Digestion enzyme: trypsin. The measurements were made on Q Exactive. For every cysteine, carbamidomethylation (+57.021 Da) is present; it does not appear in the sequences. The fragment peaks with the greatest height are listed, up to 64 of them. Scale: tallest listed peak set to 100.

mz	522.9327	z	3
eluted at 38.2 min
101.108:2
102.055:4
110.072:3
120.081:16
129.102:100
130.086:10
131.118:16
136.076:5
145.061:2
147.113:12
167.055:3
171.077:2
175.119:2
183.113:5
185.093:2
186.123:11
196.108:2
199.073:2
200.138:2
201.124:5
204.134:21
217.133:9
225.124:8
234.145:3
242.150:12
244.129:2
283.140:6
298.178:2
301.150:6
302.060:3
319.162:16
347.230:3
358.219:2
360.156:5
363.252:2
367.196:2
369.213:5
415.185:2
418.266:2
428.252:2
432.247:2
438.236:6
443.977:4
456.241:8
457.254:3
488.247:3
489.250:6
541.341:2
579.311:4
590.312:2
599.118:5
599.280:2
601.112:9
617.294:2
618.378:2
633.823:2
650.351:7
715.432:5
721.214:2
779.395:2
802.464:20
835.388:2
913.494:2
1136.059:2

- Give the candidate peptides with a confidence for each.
  DGKPFDKEAFIN(deam)GK
Est. probability: 0.98

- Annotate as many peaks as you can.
  immonium K = 101.108, immonium E = 102.055, immonium F = 120.081, y1-H2O = 129.102, y1-NH3 = 130.086, a2 = 145.061, y1 = 147.113, y2-H2O = 186.123, y2 = 204.134, b3-H2O = 283.140, b3 = 301.150, y3 = 319.162, internal PFD = 360.156, y4 = 432.247, internal KPFD = 488.247, y5 = 579.311, internal PFDKE = 617.294, y11²⁺ = 633.823, y6 = 650.351, y7 = 779.395